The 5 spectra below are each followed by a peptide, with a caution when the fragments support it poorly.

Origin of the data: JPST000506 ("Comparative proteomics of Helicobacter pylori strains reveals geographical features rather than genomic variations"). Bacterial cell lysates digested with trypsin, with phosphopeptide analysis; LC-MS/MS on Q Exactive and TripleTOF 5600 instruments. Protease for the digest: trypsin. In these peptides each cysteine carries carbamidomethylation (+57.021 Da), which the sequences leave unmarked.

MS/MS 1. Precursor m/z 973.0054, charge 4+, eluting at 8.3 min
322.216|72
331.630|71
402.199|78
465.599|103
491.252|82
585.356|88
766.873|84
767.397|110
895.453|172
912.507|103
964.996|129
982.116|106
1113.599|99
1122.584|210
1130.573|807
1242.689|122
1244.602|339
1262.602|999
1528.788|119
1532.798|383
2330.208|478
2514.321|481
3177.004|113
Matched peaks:
1130.573 y10
1244.602 y11
964.996 y18++
2330.208 y22
2514.321 y24
1262.602 b12
1528.788 y29-H2O++
402.199 int. LSSN
Best candidate: LLSNTQSAFDQGIALSSNIISAVNSLNPSNNSQEVKK
Estimated confidence: 60%

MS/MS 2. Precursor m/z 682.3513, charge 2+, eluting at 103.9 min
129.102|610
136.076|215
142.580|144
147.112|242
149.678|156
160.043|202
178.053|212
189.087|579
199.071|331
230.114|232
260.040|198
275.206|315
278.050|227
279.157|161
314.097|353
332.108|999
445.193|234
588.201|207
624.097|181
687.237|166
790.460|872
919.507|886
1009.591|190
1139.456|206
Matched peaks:
147.112 y1
275.206 y2
790.460 y7
919.507 y8
332.108 b3
445.193 b4
129.102 y1-H2O
199.071 b2-H2O
314.097 b3-H2O
189.087 a2
Best candidate: DTDLESSLEVKK
Estimated confidence: 90%
Explained intensity: 67%

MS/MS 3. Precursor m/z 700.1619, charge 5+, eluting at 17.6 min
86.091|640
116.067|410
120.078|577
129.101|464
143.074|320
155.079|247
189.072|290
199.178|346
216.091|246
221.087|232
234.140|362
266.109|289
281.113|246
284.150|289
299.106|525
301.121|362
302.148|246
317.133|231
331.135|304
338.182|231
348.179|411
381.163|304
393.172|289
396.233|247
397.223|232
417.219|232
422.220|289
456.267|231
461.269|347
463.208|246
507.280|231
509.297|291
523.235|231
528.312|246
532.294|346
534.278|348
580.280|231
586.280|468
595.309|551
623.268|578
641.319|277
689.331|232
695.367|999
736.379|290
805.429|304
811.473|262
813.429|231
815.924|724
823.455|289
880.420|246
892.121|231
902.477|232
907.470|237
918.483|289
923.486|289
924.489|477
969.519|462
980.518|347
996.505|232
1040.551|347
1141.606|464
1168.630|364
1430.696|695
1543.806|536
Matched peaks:
234.140 y2
348.179 y3
461.269 y4
695.367 y6
923.486 y8
1430.696 y12
1543.806 y13
815.924 y14++
892.121 y24+++
823.455 b8
1168.630 b11
129.101 y1-H2O
586.280 y10-NH3++
338.182 int. LSH
Best candidate: STLLSHLATMLKPDSGTISLLEHQDIYALNSK
Estimated confidence: 90%
Explained intensity: 29%

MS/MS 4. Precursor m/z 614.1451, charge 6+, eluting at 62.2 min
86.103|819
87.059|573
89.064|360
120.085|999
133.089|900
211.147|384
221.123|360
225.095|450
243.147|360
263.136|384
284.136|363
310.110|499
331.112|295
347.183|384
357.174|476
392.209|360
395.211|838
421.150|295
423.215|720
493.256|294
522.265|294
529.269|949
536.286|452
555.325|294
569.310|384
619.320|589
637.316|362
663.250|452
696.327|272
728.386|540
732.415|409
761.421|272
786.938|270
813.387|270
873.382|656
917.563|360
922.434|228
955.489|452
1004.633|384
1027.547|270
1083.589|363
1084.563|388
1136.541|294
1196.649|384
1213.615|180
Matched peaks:
392.209 y4
529.269 y5
1083.589 y11
1196.649 y12
310.110 b3
536.286 b5
637.316 b6
619.320 b6-H2O
732.415 b7-H2O
225.095 a2
357.174 int. LGAD
421.150 int. PYC
663.250 int. PYCQN
Best candidate: DHGLLTIVDNTFATPYCQNPLLLGADIVVHSGTK
Estimated confidence: 60%

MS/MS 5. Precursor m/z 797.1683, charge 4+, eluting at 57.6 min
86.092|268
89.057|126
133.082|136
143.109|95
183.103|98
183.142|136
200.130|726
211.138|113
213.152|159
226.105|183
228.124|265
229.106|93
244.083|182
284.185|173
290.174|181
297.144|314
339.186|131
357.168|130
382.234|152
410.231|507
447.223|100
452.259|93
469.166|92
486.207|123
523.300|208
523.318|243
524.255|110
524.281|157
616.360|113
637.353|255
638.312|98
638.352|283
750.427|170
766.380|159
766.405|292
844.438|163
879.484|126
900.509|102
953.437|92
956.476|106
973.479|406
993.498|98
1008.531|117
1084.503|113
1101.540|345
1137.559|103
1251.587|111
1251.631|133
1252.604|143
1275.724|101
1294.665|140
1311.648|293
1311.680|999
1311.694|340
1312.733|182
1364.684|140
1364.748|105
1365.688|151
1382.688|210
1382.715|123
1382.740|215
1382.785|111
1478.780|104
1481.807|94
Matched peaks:
616.360 y5
844.438 y7
973.479 y8
1101.540 y9
1311.694 y11
1382.715 y12
1481.807 y13
524.281 b5
637.353 b6
1364.684 b12
956.476 y8-NH3
1084.503 y9-NH3
1294.665 y11-NH3
1365.688 y12-NH3
Best candidate: NIPQALIDQLEEGGILVAPIQENNEQVIK
Estimated confidence: 90%
Explained intensity: 22%